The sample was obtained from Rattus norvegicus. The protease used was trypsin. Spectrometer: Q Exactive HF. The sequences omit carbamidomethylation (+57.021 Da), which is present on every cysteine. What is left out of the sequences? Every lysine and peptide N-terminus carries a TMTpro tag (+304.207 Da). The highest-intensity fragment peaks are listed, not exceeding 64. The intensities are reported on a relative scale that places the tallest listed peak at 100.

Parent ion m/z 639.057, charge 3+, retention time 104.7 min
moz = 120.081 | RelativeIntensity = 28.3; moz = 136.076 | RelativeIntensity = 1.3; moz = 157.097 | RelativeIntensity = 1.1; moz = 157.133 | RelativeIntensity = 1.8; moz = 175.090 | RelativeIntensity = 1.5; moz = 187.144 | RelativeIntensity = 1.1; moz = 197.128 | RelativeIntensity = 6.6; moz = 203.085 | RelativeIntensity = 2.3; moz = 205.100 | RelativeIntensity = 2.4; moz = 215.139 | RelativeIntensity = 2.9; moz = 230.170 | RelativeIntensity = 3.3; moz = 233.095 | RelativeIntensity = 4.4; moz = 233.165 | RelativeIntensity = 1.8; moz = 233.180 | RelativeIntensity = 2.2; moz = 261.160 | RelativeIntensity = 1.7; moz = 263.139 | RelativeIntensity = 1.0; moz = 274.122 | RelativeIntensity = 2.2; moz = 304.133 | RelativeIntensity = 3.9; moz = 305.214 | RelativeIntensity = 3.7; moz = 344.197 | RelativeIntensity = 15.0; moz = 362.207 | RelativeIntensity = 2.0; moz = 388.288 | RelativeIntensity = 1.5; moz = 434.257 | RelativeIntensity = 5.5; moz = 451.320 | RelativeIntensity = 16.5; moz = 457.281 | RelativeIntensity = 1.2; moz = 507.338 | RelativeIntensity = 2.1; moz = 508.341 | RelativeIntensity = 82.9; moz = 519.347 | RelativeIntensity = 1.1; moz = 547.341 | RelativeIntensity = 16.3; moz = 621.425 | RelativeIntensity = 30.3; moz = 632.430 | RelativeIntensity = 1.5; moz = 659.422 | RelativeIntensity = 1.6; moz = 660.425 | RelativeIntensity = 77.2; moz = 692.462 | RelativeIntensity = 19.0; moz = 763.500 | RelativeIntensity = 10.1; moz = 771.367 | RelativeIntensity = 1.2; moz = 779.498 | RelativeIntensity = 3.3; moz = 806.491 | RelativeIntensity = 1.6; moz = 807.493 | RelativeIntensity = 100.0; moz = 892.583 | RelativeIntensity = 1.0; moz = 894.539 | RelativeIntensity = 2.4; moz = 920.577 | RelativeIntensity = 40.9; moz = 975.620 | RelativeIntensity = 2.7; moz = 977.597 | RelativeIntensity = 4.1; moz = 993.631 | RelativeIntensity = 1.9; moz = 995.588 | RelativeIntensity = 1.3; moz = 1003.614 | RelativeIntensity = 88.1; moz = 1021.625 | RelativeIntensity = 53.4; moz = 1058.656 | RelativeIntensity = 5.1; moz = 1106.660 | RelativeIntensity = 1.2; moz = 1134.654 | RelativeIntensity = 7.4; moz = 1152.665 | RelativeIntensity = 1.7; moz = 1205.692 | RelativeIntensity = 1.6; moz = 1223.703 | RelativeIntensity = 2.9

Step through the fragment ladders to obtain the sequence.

Charge 3+ and m/z 639.057 put the neutral mass of the precursor at 1914.149 Da.

The y series is read from the C-terminus and starts from water plus a proton (19.018):
y1 451.320: +432.302 = K(+304.21)
y2 508.341: +57.021 = G
y3 621.425: +113.084 = L/I
y4 692.462: +71.037 = A
y5 763.500: +71.038 = A
y6 894.539: +131.039 = M
y7 995.588: +101.049 = T
The last y ion falls 919.57 short of MH+, which corresponds to a gap (residues unknown)

We read the b series from the N-terminus, starting from a proton (1.007):
b1 434.257: +433.250 = E with the terminal +304.21
b2 547.341: +113.084 = L/I
b3 660.425: +113.084 = L/I
b4 807.493: +147.068 = F
b5 920.577: +113.084 = L/I
b6 1021.625: +101.048 = T
b7 1152.665: +131.040 = M
b8 1223.703: +71.038 = A

Match: EILFLTMAALGK, calculated mass 1914.151 Da. The masses do not tell L from I, so that choice is not read from the ladders.

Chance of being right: 99%
Peaks accounted for:
y1 451.320
y2 508.341
y3 621.425
y4 692.462
y5 763.500
y6 894.539
y7 995.588
b1 434.257
b2 547.341
b3 660.425
b4 807.493
b5 920.577
b6 1021.625
b7 1152.665
b8 1223.703
b6-H2O 1003.614
b7-H2O 1134.654
b8-H2O 1205.692
a2 519.347
a3 632.430
a4 779.498
a5 892.583
a6 993.631
internal MA-CO 175.090
internal LT-CO 187.144
internal LT-H2O 197.128
internal MA 203.085
internal TM-CO 205.100
internal LT 215.139
internal TM 233.095
internal LF-CO 233.165
internal LF 261.160
internal MAA 274.122
internal TMA 304.133
internal FLT-H2O 344.197
internal FLT 362.207
imm. F 120.081
whole tag 305.214